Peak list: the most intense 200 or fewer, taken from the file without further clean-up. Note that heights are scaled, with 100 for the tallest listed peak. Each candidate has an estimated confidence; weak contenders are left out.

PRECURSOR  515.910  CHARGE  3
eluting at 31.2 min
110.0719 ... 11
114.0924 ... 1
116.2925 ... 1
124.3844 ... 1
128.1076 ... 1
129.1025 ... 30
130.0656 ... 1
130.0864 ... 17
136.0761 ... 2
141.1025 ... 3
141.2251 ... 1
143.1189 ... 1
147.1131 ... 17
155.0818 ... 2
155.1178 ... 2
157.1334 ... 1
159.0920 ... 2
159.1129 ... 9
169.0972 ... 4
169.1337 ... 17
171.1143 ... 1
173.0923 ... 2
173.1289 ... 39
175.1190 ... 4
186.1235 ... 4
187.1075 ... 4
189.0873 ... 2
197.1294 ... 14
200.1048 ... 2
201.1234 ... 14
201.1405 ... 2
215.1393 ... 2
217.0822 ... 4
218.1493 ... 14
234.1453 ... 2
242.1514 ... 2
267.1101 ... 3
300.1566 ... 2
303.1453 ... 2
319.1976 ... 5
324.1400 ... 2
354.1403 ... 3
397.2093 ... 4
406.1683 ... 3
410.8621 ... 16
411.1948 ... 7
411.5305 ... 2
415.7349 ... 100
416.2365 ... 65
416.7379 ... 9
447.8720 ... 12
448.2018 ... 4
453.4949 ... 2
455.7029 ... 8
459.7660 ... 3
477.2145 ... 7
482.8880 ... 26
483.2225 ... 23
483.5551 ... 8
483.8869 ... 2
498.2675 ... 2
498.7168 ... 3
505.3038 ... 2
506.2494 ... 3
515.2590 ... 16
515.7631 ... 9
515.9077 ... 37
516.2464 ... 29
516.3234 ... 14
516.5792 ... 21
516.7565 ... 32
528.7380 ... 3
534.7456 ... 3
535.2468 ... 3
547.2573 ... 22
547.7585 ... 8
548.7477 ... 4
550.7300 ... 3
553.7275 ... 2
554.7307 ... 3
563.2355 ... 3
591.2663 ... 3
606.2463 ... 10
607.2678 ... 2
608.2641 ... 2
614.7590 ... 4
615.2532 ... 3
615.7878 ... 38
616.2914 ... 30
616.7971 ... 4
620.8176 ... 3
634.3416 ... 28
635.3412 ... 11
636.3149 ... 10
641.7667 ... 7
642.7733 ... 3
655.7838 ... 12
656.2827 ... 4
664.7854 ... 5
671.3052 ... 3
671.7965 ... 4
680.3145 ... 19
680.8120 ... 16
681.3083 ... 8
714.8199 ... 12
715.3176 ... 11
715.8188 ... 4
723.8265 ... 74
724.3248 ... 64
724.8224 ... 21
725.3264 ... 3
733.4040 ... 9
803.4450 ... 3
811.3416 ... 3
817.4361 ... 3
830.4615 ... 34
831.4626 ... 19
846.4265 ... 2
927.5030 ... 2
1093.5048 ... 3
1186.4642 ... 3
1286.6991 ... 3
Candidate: VSEHGERDWMTAK
Probability: 0.99
PTMs: none; Chemical formula: C65H100N20O22S; Monoisotopic mass: 1544.7042 Da; Share of listed intensity explained: 54%; Bonds covered: 9 of 12; Protein match: UBX domain-containing protein 11 (UBXN11, Q5T124); Organism: Homo sapiens; Residues whose order the peaks leave open: G5-D8
Annotation: 110.0719 [immonium H] | 129.1025 [y1-H2O] | 130.0864 [y1-NH3] | 147.1131 [y1] | 159.0920 [immonium W] | 159.1129 [a2] | 169.0972 [b2-H2O] | 187.1075 [b2] | 201.1234 [y2-NH3] | 218.1493 [y2] | 319.1976 [y3] | 354.1403 [int(SEH)] | 410.8621 [y10^3] | 411.1948 [y10^3 iso1] | 411.5305 [y10^3 iso2] | 455.7029 [b8^2] | 482.8880 [y12^3] | 483.2225 [y12^3 iso1] | 483.5551 [y12^3 iso2] | 483.8869 [y12^3 iso3] | 515.9077 [parent^3] | 516.2464 [parent^3 iso1] | 516.5792 [parent^3 iso2] | 547.2573 [y9^2] | 547.7585 [y9^2 iso1] | 548.7477 [b9^2] | 607.2678 [y10-NH3^2] | 615.7878 [y10^2] | 616.2914 [y10^2 iso1] | 616.7971 [y10^2 iso2] | 636.3149 [y5] | 655.7838 [b11-H2O^2] | 656.2827 [b11-H2O^2 iso1] | 664.7854 [b11^2] | 671.3052 [y11-H2O^2] | 671.7965 [y11-NH3^2] | 680.3145 [y11^2] | 680.8120 [y11^2 iso1] | 681.3083 [y11^2 iso2] | 714.8199 [y12-H2O^2] | 715.3176 [y12-H2O^2 iso1] | 715.8188 [y12-H2O^2 iso2] | 723.8265 [y12^2] | 724.3248 [y12^2 iso1] | 724.8224 [y12^2 iso2] | 725.3264 [y12^2 iso3] | 1093.5048 [y9]

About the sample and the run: organism=Homo sapiens. Precursor fragmentation: HCD.